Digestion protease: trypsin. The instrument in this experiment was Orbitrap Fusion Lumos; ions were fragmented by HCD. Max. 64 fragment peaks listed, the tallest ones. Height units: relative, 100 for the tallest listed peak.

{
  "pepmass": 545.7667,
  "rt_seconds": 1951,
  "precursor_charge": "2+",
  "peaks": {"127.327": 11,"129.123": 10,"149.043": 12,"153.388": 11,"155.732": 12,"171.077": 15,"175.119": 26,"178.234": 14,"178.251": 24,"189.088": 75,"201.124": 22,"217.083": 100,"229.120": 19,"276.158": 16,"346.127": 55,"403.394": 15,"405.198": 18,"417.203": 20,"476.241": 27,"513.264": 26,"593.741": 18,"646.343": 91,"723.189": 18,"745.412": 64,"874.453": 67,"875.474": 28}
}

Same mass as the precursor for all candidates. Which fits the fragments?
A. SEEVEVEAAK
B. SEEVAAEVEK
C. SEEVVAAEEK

Answer: C (SEEVVAAEEK).

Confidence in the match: near certain
Annotation:
a2 189.088
int. EV-CO 201.124
b2 217.083
int. EV 229.120
y2 276.158
b3 346.127
y3 405.198
y4 476.241
y6 646.343
y7 745.412
y8 874.453